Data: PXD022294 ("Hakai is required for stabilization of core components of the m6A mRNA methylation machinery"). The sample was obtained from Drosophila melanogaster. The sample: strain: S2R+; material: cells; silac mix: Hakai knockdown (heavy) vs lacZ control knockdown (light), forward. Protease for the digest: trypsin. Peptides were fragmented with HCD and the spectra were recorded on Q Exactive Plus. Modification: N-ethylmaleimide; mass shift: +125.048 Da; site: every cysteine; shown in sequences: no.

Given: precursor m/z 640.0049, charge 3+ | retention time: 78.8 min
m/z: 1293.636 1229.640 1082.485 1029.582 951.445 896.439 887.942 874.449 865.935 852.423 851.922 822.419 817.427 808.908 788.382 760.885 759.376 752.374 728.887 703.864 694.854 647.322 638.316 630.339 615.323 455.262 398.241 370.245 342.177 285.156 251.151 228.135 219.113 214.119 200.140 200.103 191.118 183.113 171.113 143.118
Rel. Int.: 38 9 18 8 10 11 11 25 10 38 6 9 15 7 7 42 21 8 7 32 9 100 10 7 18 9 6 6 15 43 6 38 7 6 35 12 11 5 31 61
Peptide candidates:
- AVNLNLPTAQHELNM[Oxidation]TK[Label:13C(6)15N(2)] 99%
Modified residues: oxidation on M15 and a heavy SILAC label on K17
Elemental formula: C75[13C]6H136N22[15N]2O27S
Calculated mass: 1916.9869 Da
Share of listed intensity explained: 82%
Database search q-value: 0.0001
Observed mass: 1916.993 Da
Residues the ladder does not order: A1-V2, P7-Q10, L13-K17
Annotated peaks: 143.118 (a2), 171.113 (b2), 200.103 (internal-AQ), 200.140 (internal-NL-CO), 214.119 (internal-VN), 228.135 (internal-NL), 285.156 (b3), 342.177 (internal-NLN), 370.245 (a4), 398.241 (b4), 455.262 (internal-NLNL), 615.323 (y11-CH4SO 2+), 630.339 (y5), 638.316 (y11-H2O 2+), 647.322 (y11 2+), 694.854 (y12-H2O 2+), 703.864 (y12 2+), 728.887 (y13-CH4SO 2+), 752.374 (y13-NH3 2+), 759.376 (y6), 760.885 (y13 2+), 808.908 (y14-NH3 2+), 817.427 (y14 2+), 865.935 (y15-NH3 2+), 874.449 (y15 2+), 896.439 (y7), 1229.640 (y11-CH4SO), 1293.636 (y11)